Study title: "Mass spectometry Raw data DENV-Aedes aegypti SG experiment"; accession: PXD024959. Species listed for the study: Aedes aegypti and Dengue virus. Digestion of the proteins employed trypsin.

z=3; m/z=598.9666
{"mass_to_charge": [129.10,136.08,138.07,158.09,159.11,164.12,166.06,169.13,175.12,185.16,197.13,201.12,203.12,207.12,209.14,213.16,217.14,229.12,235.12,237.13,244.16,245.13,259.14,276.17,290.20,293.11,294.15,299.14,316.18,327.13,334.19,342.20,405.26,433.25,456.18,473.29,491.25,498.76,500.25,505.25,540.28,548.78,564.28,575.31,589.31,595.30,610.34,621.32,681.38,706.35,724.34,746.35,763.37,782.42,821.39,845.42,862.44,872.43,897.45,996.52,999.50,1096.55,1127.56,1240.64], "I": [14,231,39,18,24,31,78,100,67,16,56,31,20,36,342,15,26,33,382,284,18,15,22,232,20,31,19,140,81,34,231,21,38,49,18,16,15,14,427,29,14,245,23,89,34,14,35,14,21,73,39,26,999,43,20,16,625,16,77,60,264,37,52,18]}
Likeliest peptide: YYEVIMVDTAHNAIR
Reliability: 90%
Close rivals: none close
Chemical formula: C80H123N21O24S
Mass error: +0.5 ppm
Share of listed intensity explained: 14%
Bonds covered: 11 of 14
Precursor neutral mass: 1793.878 Da
Residues the ladder does not order: N12-I14
Assigned peaks: 136.08 = imm. Y, 158.09 = y1-NH3, 175.12 = y1, 299.14 = a2, 327.13 = b2, 456.18 = b3, 473.29 = y4, 498.76 = y9^2, 564.28 = y10^2, 610.34 = y5, 681.38 = y6, 782.42 = y7, 897.45 = y8, 996.52 = y9, 1127.56 = y10, 1240.64 = y11